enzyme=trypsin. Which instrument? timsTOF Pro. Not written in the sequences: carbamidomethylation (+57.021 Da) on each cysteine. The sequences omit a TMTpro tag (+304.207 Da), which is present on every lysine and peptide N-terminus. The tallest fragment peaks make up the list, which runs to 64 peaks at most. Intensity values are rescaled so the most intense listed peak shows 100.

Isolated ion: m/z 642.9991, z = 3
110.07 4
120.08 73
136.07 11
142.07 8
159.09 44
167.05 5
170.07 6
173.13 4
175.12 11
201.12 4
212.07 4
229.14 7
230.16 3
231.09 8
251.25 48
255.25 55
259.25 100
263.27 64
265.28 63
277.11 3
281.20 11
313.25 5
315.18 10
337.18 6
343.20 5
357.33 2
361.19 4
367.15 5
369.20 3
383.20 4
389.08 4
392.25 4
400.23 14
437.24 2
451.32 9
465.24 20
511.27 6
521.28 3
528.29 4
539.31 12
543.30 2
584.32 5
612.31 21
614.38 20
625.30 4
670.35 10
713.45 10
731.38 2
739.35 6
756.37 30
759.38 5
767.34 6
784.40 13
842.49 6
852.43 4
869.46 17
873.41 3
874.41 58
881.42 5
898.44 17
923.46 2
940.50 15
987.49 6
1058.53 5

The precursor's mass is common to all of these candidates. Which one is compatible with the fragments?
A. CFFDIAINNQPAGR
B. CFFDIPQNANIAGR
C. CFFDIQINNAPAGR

(A)
b and y ions that find a matching peak: 12 for A, 7 for B and 8 for C.

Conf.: confident
Marked peaks: 120.08 imm(F); 175.12 y1; 383.20 y4-17; 400.23 y4; 465.24 b1; 528.29 y5; 584.32 a2; 612.31 b2; 625.30 y6-17; 731.38 a3; 739.35 y7-17; 756.37 y7; 759.38 b3; 852.43 y8-17; 869.46 y8; 874.41 b4; 923.46 y9-17; 940.50 y9; 987.49 b5; 1058.53 b6